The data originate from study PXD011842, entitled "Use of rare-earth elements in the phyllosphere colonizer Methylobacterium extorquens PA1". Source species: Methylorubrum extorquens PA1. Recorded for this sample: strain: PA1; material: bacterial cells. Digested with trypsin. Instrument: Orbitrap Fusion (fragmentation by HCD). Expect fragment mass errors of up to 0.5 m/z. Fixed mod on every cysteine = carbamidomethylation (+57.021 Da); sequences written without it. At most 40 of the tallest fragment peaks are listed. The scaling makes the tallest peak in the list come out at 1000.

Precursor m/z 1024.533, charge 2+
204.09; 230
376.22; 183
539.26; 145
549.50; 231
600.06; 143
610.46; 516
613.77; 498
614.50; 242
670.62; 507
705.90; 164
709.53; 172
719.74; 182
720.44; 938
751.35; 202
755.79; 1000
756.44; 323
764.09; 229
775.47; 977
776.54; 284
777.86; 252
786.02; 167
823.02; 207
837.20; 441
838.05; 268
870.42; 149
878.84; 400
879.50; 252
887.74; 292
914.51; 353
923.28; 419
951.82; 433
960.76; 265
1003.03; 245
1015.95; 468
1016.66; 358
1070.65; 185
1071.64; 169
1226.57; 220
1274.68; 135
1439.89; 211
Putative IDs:
#1 YRVQLDQGHEIVAYTAGK - very strong
Molecular formula: C91H142N26O28 | Calculated monoisotopic mass: 2047.0487 Da | Intensity explained: 53% | Backbone bonds with an ion: 10 of 17 | Precursor neutral mass: 2047.051 Da | Order not fixed by the main ion series: Y1-D6, Q7-G8, G17-K18
Assigned peaks: 204.09: y(2)+ | 376.22: y(4)+ | 539.26: y(5)+ | 610.46: y(6)+ | 709.53: y(7)+ | 951.82: y(9)+ | 775.47: b(6)+ | 960.76: b(8)+ | 549.50: b(9)++ | 1226.57: b(10)+ | 670.62: b(11)++ | 755.79: b(13)++ | 837.20: b(14)++ | 887.74: b(15)++ | 923.28: b(16)++ | 1070.65: y(10)-H2O+ | 1015.95: prec-H2O++ | 776.54: b(6)+ 13C